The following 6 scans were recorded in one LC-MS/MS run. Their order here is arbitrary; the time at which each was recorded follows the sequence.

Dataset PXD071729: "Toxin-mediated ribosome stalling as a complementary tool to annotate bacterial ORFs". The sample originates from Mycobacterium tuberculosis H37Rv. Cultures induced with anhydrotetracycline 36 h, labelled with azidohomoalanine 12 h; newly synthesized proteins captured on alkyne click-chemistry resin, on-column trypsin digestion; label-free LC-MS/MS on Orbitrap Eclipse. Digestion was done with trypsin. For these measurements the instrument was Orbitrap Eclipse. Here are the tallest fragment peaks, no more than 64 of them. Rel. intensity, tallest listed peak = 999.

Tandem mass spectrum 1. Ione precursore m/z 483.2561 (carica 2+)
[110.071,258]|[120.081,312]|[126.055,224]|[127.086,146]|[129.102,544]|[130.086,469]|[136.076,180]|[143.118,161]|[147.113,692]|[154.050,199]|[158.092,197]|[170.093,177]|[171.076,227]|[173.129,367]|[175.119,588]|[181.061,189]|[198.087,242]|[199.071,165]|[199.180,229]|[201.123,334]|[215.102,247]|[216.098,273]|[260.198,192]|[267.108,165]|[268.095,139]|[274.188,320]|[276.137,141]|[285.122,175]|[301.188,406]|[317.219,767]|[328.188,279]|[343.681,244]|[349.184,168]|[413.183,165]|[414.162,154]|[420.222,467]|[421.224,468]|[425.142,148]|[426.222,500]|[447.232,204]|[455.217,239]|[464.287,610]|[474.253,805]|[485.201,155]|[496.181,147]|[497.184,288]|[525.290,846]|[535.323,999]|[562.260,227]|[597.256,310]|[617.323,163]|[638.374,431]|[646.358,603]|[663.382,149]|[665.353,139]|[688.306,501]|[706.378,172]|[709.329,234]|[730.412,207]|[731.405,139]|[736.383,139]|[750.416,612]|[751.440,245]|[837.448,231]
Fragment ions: immonium F at 120.081; y1-H2O+ at 129.102; y1-NH3+ at 130.086; y1+ at 147.113; b2-H2O+ at 198.087; b2-NH3+ at 199.071; b2+ at 216.098; y2+ at 260.198; int(AFG) at 276.137; b3-H2O+ at 285.122; y3+ at 317.219; b4-H2O+ at 413.183; b4-NH3+ at 414.162; y4+ at 464.287; parent-H2O++ at 474.253; b5-NH3+ at 485.201; y5+ at 535.323; y6-NH3+ at 646.358; y6+ at 663.382; b7-H2O+ at 688.306; y7+ at 750.416; y8+ at 837.448
ID: QSSQAFGLK [99%]
Looks chimeric with: VDLIVGHGR [z=2] - y1+ at 175.119; b2+ at 215.102; b3+ at 328.188; y4+ at 426.222; y5+ at 525.290; y6+ at 638.374
Elution time: 47.1 minutes

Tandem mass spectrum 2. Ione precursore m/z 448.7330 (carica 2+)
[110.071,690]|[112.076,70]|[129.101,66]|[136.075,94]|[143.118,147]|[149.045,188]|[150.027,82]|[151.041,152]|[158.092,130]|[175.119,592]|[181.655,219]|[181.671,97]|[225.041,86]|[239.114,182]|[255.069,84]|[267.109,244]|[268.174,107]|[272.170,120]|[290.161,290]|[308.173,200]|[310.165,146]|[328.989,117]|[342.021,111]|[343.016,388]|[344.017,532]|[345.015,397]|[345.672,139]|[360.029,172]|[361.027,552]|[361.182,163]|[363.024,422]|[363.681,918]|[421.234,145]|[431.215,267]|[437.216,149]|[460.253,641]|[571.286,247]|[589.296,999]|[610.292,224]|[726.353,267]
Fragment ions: immonium H at 110.071; a2+ at 143.118; y1-NH3+ at 158.092; y1+ at 175.119; int(HE-CO) at 239.114; int(HE) at 267.109; b3-H2O+ at 290.161; b3+ at 308.173; y3+ at 361.182; y6++ at 363.681; b4+ at 437.216; y4+ at 460.253; y5-H2O+ at 571.286; y5+ at 589.296; y6+ at 726.353
ID: GLHEVADR [99%]
Elution time: 24.3 minutes

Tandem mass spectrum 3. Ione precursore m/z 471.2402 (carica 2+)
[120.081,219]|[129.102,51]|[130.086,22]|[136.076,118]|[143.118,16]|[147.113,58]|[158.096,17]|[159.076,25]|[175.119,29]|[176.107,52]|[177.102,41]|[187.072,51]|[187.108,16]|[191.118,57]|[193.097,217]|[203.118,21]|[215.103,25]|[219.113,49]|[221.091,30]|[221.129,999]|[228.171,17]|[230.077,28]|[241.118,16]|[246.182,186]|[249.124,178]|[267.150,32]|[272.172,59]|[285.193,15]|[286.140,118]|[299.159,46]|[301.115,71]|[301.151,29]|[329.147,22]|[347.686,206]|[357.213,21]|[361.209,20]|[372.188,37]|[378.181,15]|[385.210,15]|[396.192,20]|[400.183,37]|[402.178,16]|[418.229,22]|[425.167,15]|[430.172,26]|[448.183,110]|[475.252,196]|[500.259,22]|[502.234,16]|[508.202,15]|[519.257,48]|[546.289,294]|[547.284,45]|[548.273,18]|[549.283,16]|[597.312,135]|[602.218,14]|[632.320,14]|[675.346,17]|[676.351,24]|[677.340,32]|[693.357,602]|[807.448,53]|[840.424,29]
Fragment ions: immonium F at 120.081; y1-H2O+ at 129.102; y1-NH3+ at 130.086; y1+ at 147.113; int(DV-CO) at 187.108; int(FA-CO) at 191.118; int(DV) at 215.103; int(FA) at 219.113; a2+ at 221.129; y2-H2O+ at 228.171; int(GGD) at 230.077; y2+ at 246.182; b2+ at 249.124; int(AGGD) at 301.115; int(GGDV) at 329.147; y3+ at 361.209; b3-H2O+ at 378.181; b3+ at 396.192; y4+ at 418.229; y5+ at 475.252; y6+ at 546.289; y7-H2O+ at 675.346; y7+ at 693.357; y8+ at 840.424
ID: TFFAGGDVK [99%]
Elution time: 58.6 minutes

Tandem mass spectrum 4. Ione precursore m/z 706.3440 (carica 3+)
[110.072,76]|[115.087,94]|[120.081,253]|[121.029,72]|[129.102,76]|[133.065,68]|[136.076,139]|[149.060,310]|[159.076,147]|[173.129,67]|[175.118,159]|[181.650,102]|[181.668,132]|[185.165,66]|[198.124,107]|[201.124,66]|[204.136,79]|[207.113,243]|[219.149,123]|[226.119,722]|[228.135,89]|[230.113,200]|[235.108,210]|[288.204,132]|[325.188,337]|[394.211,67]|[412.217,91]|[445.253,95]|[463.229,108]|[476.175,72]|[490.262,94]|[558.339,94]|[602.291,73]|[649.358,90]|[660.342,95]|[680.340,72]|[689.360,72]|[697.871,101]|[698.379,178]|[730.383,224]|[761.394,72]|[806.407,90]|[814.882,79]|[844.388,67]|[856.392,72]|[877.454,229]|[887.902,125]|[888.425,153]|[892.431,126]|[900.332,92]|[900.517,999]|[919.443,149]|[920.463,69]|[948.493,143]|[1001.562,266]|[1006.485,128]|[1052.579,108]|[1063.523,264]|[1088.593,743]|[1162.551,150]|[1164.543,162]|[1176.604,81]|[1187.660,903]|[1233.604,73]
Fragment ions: immonium H at 110.072; immonium F at 120.081; y1-H2O+ at 129.102; b2+ at 159.076; y2+ at 204.136; b3+ at 230.113; b4-H2O+ at 325.188; y4+ at 463.229; b5+ at 490.262; y17++ at 887.902; y8+ at 919.443; y9+ at 1006.485; y11+ at 1162.551; y12+ at 1233.604
ID: TGALFAADHAGVSPDIMC[+57.0215]VGK [99%]
Looks chimeric with: AYLDAFGDIGAAAR [z=2] - y1+ at 175.118; b2+ at 235.108; y5+ at 445.253; y8+ at 730.383; y9+ at 877.454; y10+ at 948.493; y12+ at 1176.604
Elution time: 93.1 minutes

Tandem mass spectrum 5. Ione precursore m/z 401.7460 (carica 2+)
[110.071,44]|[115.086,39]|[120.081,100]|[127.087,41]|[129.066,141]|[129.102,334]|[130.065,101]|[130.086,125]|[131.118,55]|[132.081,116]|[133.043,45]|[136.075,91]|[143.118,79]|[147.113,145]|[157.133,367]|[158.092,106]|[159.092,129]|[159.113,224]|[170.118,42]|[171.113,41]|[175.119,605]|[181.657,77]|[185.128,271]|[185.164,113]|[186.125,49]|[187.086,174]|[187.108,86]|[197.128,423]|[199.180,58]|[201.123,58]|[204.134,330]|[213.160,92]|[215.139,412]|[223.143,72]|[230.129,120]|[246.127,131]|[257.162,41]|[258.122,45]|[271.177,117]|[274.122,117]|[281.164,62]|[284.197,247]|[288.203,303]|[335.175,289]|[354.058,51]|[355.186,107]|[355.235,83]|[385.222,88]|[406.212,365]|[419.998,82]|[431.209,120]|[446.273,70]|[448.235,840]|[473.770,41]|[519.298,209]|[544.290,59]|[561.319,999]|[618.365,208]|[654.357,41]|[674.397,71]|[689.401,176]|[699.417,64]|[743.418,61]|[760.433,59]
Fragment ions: y1-H2O+ at 129.102; y1-NH3+ at 130.086; y1+ at 147.113; a2+ at 157.133; b2+ at 185.128; y2-H2O+ at 186.125; y2-NH3+ at 187.108; y2+ at 204.134; b3+ at 284.197; y3+ at 335.175; int(AVIA) at 355.235; y4+ at 406.212; y5+ at 519.298; y6+ at 618.365; y7+ at 689.401
ID: LAVIAMGK [99%]
Elution time: 62.2 minutes

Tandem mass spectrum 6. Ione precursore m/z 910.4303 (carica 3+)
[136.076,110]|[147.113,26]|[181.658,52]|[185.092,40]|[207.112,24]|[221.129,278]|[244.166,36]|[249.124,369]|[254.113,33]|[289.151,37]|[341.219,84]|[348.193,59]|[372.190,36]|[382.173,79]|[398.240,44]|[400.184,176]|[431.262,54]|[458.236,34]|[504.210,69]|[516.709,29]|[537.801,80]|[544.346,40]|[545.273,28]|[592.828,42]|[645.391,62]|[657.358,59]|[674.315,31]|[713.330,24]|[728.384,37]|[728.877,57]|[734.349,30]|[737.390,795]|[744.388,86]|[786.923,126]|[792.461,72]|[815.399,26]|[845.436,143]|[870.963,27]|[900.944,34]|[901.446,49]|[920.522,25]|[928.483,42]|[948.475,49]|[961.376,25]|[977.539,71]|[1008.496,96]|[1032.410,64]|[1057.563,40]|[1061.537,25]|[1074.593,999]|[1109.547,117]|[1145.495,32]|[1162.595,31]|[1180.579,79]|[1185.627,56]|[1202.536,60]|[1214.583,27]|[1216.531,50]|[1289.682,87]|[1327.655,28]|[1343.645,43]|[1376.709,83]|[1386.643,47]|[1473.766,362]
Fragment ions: immonium Y at 136.076; y1+ at 147.113; y2+ at 244.166; y3+ at 341.219; y4+ at 398.240; b6+ at 545.273; y7+ at 657.358; b7+ at 674.315; y8+ at 744.388; y9+ at 845.436; y10+ at 1008.496; y11+ at 1109.547; y12+ at 1180.579; y13+ at 1343.645; b15+ at 1386.643
ID: VAPGGYEPMGGDALAYATYTSGTTGPPK [99%]
Elution time: 91.6 minutes